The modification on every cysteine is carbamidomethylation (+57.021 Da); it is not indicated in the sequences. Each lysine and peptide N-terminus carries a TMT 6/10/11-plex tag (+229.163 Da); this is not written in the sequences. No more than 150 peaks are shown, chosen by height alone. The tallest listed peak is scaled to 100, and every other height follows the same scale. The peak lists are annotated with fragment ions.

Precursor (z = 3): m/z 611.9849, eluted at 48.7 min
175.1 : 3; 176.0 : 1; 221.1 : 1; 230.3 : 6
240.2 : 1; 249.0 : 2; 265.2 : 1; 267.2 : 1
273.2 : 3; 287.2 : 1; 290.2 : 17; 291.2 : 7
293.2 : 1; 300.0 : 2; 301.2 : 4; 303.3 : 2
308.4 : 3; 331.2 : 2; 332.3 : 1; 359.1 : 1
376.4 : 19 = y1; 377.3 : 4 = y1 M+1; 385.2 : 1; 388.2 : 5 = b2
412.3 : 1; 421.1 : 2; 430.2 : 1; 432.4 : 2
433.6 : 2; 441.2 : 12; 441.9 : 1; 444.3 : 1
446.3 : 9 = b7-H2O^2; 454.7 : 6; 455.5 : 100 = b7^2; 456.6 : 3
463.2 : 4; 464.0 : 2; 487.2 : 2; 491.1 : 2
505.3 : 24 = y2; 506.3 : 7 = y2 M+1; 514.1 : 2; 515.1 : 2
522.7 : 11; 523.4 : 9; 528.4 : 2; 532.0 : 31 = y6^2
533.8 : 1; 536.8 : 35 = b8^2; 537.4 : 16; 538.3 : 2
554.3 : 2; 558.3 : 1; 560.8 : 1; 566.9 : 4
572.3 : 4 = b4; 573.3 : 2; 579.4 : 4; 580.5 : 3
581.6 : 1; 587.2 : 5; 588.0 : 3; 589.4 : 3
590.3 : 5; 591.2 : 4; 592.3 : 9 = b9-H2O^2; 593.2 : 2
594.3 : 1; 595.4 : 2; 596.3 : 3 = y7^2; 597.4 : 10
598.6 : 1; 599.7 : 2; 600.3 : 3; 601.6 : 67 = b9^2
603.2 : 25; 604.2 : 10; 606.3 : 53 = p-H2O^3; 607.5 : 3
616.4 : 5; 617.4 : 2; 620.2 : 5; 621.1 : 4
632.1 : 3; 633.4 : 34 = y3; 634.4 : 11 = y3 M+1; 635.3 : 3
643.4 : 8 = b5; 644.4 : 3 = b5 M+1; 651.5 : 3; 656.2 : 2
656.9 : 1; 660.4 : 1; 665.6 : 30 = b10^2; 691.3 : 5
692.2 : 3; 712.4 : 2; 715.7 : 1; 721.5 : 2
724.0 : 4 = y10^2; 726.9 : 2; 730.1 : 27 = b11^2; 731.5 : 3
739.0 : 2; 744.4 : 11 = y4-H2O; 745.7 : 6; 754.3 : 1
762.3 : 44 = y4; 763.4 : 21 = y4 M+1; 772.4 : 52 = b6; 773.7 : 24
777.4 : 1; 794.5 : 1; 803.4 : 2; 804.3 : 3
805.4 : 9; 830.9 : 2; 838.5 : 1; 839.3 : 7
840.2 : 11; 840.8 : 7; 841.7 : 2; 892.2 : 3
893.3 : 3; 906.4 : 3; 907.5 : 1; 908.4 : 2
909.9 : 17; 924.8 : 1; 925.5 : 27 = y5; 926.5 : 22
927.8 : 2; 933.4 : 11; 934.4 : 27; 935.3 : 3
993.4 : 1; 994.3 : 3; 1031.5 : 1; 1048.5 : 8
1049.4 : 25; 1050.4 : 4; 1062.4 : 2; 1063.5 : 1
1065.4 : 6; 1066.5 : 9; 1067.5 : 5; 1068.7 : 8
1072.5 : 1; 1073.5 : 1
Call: GTPSAEHYEQEK (almost certain, 99%)
Modifications: only the fixed ones
Calculated monoisotopic mass: 1832.9310 Da
Mass error: +1.0 ppm
Intensity explained: 54%
Bonds covered: 9 of 11
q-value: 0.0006
Protein match: Alanine transaminase (PAPYR_3344, A0ABQ8UMD4)
Residues: 351-362
Observed mass: 1832.933 Da
Order not shown by the fragments: G1-T2, P3-S4

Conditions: Species of origin: Paratrimastix pyriformis. The sample: material: cells; tmt channels: differential centrifugation subcellular fractions (LOPIT). Proteins were digested with trypsin. Acquisition: CID on Orbitrap Fusion. Fragment tolerance: 0.5 m/z.